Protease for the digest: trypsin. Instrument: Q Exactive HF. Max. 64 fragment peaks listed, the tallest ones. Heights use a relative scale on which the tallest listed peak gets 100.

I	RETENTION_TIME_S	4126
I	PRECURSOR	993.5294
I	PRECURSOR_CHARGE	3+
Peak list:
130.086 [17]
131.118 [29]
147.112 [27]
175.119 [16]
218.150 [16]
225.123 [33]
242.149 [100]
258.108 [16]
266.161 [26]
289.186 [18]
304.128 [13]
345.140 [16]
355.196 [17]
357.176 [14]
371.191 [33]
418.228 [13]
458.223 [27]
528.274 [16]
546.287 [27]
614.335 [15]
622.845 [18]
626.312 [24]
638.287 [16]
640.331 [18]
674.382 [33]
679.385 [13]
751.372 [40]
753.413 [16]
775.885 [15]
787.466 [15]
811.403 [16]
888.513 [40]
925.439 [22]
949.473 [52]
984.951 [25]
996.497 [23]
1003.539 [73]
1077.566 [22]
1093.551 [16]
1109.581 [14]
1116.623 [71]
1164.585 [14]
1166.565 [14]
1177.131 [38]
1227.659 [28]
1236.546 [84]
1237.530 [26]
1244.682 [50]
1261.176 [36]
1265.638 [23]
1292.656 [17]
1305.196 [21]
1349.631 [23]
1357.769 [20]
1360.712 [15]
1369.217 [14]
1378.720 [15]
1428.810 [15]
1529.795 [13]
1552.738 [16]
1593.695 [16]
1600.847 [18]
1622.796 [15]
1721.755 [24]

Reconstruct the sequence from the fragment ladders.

Precursor (3+) at m/z 993.5294: neutral mass 2977.566 Da.

y series, read from the C-terminus, beginning at water plus a proton (19.018):
y1 147.112: +128.094 = K
y2 218.150: +71.038 = A
y3 289.186: +71.036 = A
y4 418.228: +129.042 = E
y5 546.287: +128.059 = Q
y6 674.382: +128.095 = K
y7 787.466: +113.084 = L/I
y8 888.513: +101.047 = T
y9 1003.539: +115.026 = D
y10 1116.623: +113.084 = L/I
y11 1244.682: +128.059 = Q
y12 1357.769: +113.087 = L/I
y13 1428.810: +71.041 = A
y15 1600.847: +172.037 = possibly D + G
Mass difference, last y ion to MH+: 1377.73 = a stretch that the mass alone does not identify

Starting from a proton (1.007), the b series reads from the N-terminus:
b2 242.149: +241.142 = possibly L/I + Q
b3 371.191: +129.042 = E
b4 458.223: +87.032 = S
b6 626.312: +168.089 = possibly A + P
b? 1166.565: +540.253 = a stretch that the mass alone does not identify
b? 1265.638: +99.073 = V
b? 1378.720: +113.082 = L/I

Putting the steps together: <241.142>ES<168.089><540.253>VL<172.037>ALQLDTLKQEAAK. This is not a full sequence. L stands for leucine or isoleucine, which have the same mass.

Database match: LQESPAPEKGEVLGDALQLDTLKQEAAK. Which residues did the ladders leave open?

LQ weighs 241.143, for the gap of 241.142.
PA weighs 168.090, for the gap of 168.089.
PEKGE weighs 540.254, for the gap of 540.253.
GD weighs 172.048, for the gap of 172.037.
Its calculated mass is 2977.561 Da, and the precursor gives 2977.566.

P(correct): 99%
Labelled peaks: 130.086 = y1-NH3 | 147.112 = y1 | 218.150 = y2 | 225.123 = b2-NH3 | 242.149 = b2 | 258.108 = int QE | 289.186 = y3 | 345.140 = int QES | 355.196 = int PEK | 357.176 = int QLD | 371.191 = b3 | 418.228 = y4 | 458.223 = b4 | 528.274 = y5-H2O | 546.287 = y5 | 614.335 = y11-NH3++ | 622.845 = y11++ | 626.312 = b6 | 640.331 = int PEKGEV | 674.382 = y6 | 679.385 = y12++ | 775.885 = b15++ | 787.466 = y7 | 811.403 = b16++ | 888.513 = y8 | 1003.539 = y9 | 1116.623 = y10 | 1166.565 = b11 | 1177.131 = y22++ | 1227.659 = y11-NH3 | 1244.682 = y11 | 1261.176 = y24++ | 1265.638 = b12 | 1357.769 = y12 | 1360.712 = b13-H2O | 1369.217 = y26++ | 1378.720 = b13 | 1428.810 = y13 | 1600.847 = y15